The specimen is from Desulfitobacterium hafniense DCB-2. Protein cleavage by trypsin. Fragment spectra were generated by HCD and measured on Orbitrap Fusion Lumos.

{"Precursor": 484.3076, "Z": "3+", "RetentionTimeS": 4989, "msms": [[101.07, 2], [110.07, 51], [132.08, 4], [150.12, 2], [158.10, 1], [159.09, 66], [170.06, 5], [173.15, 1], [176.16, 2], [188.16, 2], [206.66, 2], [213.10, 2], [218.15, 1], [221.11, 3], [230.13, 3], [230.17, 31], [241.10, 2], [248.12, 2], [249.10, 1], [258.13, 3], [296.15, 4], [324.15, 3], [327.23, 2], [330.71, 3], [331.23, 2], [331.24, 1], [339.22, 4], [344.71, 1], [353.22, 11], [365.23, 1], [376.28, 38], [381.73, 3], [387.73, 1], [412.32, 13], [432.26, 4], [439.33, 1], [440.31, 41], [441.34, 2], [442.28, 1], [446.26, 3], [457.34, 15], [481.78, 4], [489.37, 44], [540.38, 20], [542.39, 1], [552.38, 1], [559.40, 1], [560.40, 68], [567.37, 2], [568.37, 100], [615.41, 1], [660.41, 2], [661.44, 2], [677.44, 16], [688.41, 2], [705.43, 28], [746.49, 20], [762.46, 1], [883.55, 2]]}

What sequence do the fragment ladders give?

Precursor (3+) at m/z 484.3076: neutral mass 1449.901 Da.

y ladder, starting at 19.018 for water plus a proton, read from the C-terminus:
y1 376.28: +357.26 = K(+229.16)
y2 489.37: +113.09 = L/I
y3 560.40: +71.03 = A
y4 746.49: +186.09 = W
y5 883.55: +137.06 = H
From the end of the y ladder to the whole peptide (MH+): 567.36 = an open gap

The b ions, taken from the N-terminus, build up from a proton (1.007):
b1 327.23: +326.22 = P with the terminal +229.16
b2 440.31: +113.08 = L/I
b3 568.37: +128.06 = Q
b4 705.43: +137.06 = H

This spectrum was matched to (+229.16)-PLQHWALK(+229.16), which has a computed mass of 1449.886 Da. The mass differences alone cannot distinguish L from I.

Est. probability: 0.99
Matched peaks: b3 at 568.37, y3 at 560.40, immonium W at 159.09, immonium H at 110.07, y2 at 489.37, b2 at 440.31, y1 at 376.28, intact tag at 230.17, b4 at 705.43, a3 at 540.38, y4 at 746.49, a4 at 677.44, a2 at 412.32, b4^2 at 353.22, internal HW-CO at 296.15, b6^2 at 481.78, b5^2 at 446.26, internal WA-CO at 230.13, internal HW at 324.15, internal WA at 258.13, b4-NH3 at 688.41, immonium Q at 101.07, b1 at 327.23, y5 at 883.55, b4-NH3^2 at 344.71, y5^2 at 442.28, y3-H2O at 542.39, y4-NH3^2 at 365.23